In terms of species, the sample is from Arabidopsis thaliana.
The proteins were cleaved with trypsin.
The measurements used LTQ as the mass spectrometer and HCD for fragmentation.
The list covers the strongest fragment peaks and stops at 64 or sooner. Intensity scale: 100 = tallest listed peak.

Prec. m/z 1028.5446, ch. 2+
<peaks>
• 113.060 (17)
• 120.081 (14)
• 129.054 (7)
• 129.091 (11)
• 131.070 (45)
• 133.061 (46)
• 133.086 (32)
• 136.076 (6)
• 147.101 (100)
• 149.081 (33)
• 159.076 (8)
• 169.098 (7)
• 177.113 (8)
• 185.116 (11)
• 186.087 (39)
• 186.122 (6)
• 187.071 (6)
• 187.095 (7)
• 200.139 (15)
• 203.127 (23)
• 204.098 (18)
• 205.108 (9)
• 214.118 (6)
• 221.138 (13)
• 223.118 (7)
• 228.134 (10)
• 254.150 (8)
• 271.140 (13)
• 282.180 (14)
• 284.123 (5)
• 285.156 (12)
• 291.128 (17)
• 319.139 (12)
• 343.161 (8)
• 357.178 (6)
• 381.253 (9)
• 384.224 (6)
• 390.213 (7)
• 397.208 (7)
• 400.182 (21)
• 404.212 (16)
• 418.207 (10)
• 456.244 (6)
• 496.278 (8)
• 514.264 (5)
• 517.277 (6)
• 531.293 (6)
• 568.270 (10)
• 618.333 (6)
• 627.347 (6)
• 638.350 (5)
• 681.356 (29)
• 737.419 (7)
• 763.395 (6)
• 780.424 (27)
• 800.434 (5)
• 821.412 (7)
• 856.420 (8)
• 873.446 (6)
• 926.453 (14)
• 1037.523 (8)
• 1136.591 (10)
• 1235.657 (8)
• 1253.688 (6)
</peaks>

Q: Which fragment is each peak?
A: 133.06 is y1 +N | 204.10 is y2 +A | 291.13 is y3 +S | 404.21 is y4 +L | 821.41 is y8 | 186.09 is b2 +AN | 285.16 is b3 +V | 400.18 is b4 +D | 568.27 is b6 +PA | 681.36 is b7 +L | 780.42 is b8 +V | 1037.52 is b10 +QE | 1136.59 is b11 +V | 1235.66 is b12 +V | 187.07 is y2-NH3 | 763.40 is b8-NH3 | 271.14 is GNV internal | 282.18 is PAL internal | 284.12 is DPA internal | 319.14 is FGN internal | 357.18 is VQE internal | 384.22 is GNVL internal | 397.21 is DPAL internal | 418.21 is VFGN internal | 456.24 is VQEV internal | 638.35 is PALVQE internal | 120.08 is Imm-F

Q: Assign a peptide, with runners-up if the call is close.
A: ANVDPALVQEVVFGNVLSAN (0.99)

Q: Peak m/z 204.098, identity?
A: Assignment for m/z 204.098: y2, i.e. the last 2 residues (AN), charge 1+.

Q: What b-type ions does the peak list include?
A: b2, b3, b4, b6, b7, b8, b10, b11 and b12.

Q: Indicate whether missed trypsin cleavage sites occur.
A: No.

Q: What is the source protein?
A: Acetyl-CoA acetyltransferase 2 (ACCT2, Q8S4Y1), residues 50 to 69; number of other genes with the same peptide: 2.